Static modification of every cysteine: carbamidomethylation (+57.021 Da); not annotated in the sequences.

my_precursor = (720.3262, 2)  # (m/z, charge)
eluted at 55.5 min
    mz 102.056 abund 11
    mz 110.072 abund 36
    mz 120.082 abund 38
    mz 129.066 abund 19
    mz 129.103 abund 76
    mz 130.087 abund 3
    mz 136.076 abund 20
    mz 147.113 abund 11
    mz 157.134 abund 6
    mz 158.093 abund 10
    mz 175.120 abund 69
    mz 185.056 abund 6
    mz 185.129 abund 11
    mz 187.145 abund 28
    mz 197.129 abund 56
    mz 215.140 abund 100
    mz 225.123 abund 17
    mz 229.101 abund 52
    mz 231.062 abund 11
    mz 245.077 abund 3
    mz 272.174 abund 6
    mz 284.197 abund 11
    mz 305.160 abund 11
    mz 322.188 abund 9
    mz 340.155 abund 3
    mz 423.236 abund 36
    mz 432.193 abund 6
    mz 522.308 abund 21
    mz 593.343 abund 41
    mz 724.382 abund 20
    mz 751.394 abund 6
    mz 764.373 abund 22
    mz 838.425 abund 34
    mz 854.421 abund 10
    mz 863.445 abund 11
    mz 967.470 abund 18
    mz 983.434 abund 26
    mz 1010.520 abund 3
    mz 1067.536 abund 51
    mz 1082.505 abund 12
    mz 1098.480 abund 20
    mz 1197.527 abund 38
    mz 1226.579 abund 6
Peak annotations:
m/z 175.12: y1 +R
m/z 322.19: y2 +F
m/z 423.24: y3 +T
m/z 522.31: y4 +V
m/z 593.34: y5 +A
m/z 724.38: y6 +M
m/z 838.43: y7 +N
m/z 967.47: y8 +E
m/z 1082.51: y9 +D
m/z 1197.53: y10 +D
m/z 158.09: y1-NH3
m/z 305.16: y2-NH3
m/z 225.12: b2-H2O
m/z 340.16: b3-H2O
m/z 102.06: a1
m/z 215.14: a2
m/z 231.06: internal DD
m/z 245.08: internal DE
m/z 120.08: imm(F)
Proposed sequence: EIDDENMAVTFR [0.99]
Monoisotopic mass: 1438.6398 Da
Precursor error: -1.4 ppm
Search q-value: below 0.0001
Species: Arabidopsis thaliana
Precursor neutral mass: 1438.638 Da

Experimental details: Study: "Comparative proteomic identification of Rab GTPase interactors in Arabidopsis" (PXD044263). The sample was sourced from Arabidopsis thaliana. Conditions of this sample: strain: Col-0; material: roots; treatment: naphthyl acetic acid; dose: 5 µM; time: 3 days after treatment (17 days growth); medium: 0.3x Murashige and Skoog, 1% sucrose, liquid; extract: anti-GFP co-immunoprecipitation of crosslinked microsomes. Enzyme: trypsin. Note that the instrument was Q Exactive.